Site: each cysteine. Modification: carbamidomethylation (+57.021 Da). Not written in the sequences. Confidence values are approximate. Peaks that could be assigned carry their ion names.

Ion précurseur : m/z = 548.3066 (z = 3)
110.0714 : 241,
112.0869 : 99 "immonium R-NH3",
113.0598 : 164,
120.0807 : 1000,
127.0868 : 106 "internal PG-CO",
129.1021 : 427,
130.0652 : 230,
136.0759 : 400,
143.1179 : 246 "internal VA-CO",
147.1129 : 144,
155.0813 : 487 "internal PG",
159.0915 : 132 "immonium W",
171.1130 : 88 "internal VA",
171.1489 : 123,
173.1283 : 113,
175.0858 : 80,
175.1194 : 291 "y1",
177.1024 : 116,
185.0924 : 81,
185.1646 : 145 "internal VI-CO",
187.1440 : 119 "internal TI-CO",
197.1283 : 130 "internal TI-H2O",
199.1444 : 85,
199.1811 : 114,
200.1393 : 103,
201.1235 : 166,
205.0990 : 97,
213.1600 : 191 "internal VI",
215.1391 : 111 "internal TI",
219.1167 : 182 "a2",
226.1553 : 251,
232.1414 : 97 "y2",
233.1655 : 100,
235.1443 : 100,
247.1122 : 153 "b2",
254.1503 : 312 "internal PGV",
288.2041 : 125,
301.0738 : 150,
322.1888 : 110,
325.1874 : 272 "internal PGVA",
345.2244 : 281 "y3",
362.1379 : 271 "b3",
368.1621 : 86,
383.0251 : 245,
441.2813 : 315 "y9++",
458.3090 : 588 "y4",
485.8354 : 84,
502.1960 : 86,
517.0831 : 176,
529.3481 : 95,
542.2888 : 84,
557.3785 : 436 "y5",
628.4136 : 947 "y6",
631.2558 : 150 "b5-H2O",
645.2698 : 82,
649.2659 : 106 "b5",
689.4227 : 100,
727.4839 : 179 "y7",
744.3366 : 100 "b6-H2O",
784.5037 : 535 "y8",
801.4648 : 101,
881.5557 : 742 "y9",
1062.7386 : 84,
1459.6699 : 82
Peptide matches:
- M(+15.99)VDWTIPGVAVILGR - near certain
Formula: C75H123N19O20S
Calculated monoisotopic mass: 1641.8912 Da
Backbone bonds with an ion: 12 of 14
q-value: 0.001
Observed mass: 1641.898 Da

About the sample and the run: Proteins were cut into peptides with trypsin. Fragmentation by HCD; spectra measured on Orbitrap Exploris 480.